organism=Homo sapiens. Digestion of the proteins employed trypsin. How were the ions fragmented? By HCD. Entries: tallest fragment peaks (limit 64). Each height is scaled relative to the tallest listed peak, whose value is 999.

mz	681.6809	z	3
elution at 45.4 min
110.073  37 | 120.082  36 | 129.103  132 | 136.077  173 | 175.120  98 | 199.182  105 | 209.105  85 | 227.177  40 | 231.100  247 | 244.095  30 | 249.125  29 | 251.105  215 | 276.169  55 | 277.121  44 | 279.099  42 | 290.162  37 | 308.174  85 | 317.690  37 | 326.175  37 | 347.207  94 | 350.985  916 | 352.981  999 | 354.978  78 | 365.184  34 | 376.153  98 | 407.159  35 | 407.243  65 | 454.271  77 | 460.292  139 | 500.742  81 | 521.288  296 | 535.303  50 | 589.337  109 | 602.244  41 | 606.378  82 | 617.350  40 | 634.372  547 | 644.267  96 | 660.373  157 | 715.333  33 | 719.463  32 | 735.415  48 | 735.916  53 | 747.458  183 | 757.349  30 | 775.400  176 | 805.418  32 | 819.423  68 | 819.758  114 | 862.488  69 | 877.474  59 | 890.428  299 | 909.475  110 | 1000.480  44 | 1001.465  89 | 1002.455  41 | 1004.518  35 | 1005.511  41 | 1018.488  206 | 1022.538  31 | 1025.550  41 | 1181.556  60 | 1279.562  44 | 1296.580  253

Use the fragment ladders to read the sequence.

The precursor, m/z 681.6809 with charge state 3+, has neutral mass 2042.021 Da.

y ions: C-terminus first, starting mass water plus a proton (19.018):
y1 175.120: +156.102 = R
y2 276.169: +101.049 = T
y3 347.207: +71.038 = A
y4 460.292: +113.085 = L/I
y5 589.337: +129.045 = E
y6 660.373: +71.036 = A
y7 775.400: +115.027 = D
y8 890.428: +115.028 = D
y9 1018.488: +128.060 = Q
y10 1181.556: +163.068 = Y
y11 1296.580: +115.024 = perhaps D
Gap from the last y ion to MH+: 746.45 = a stretch of undetermined residues

From the N-terminus, the b series, with one proton (1.007) as its origin:
b2 209.105: +208.098 = a mass that would fit A + H
b3 308.174: +99.069 = V
b4 407.243: +99.069 = V
b5 521.288: +114.045 = N
b6 634.372: +113.084 = L/I
b7 747.458: +113.086 = L/I
b8 862.488: +115.030 = perhaps D
b9 1025.550: +163.062 = Y

Sequence with mass gaps: [gap 208.098]VVNLL[gap 115.030]YQDDAELATR. L is written for L/I.

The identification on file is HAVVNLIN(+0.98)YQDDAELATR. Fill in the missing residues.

208.098: HA, 208.096 by calculation
115.030: N(+0.98), 115.027 by calculation
The peptide's calculated mass is 2042.007 Da.

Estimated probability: 99%
Fragment matches: immonium H at 110.07; immonium Y at 136.08; y_1 at 175.12; internal LI-CO at 199.18; b_2 at 209.11; internal LI at 227.18; internal QD at 244.10; internal N(+0.98)Y-CO at 251.11; y_2 at 276.17; internal N(+0.98)Y at 279.10; b_3-H2O at 290.16; b_3 at 308.17; b_6²⁺ at 317.69; y_3 at 347.21; internal N(+0.98)YQ at 407.16; b_4 at 407.24; y_4 at 460.29; y_9-H2O²⁺ at 500.74; b_5 at 521.29; y_5 at 589.34; a_6 at 606.38; b_6-NH3 at 617.35; b_6 at 634.37; y_6 at 660.37; a_7 at 719.46; b_7 at 747.46; y_7 at 775.40; b_8 at 862.49; y_8 at 890.43; y_9-H2O at 1000.48; y_9-NH3 at 1001.47; y_9 at 1018.49; b_9 at 1025.55; y_10 at 1181.56; y_11-NH3 at 1279.56; y_11 at 1296.58